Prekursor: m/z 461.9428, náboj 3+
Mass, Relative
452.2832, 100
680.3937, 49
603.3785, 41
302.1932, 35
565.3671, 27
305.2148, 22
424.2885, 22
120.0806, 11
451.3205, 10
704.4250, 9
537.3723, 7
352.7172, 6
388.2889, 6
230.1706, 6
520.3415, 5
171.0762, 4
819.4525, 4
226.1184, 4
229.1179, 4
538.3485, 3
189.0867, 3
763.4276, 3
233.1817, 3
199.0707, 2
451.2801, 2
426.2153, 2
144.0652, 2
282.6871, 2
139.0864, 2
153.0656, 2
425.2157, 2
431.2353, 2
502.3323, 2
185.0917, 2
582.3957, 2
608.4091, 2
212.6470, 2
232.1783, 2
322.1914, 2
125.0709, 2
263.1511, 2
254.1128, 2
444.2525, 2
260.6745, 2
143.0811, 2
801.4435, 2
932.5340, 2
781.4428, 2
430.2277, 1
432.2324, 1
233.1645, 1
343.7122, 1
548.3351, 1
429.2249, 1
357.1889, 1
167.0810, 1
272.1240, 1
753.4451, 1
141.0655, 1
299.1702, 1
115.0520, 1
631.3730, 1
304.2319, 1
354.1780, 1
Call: [+304.2071]-QVATDNK[+304.2071]
Match probability: 90%
PTMs: a TMTpro tag on the N-terminus and a TMTpro tag on K7
Chemical formula: C47[13C]14H104N12[15N]4O19
Calculated mass: 1382.8015 Da
Mass error: +3.7 ppm
Bond coverage: 4 of 6
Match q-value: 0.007
From protein: Rho guanine nucleotide exchange factor 12 (ARHGEF12, Q9NZN5)
Residues: 1089-1095
Neutral mass: 1382.807 Da
Labelled peaks:
- 680.3937: y3+
- 603.3785: b3+
- 565.3671: y2+
- 305.2148: tag ion
- 451.3205: y1+
- 704.4250: b4+
- 819.4525: b5+
- 763.4276: y4-H2O+
- 801.4435: b5-H2O+
- 781.4428: y4+
- 548.3351: y2-NH3+

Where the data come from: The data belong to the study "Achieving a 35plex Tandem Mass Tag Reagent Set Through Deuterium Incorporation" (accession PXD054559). The sample analysed here came from Homo sapiens. Sample conditions: material: cells. The proteins were cleaved with trypsin. Which fragmentation method? HCD.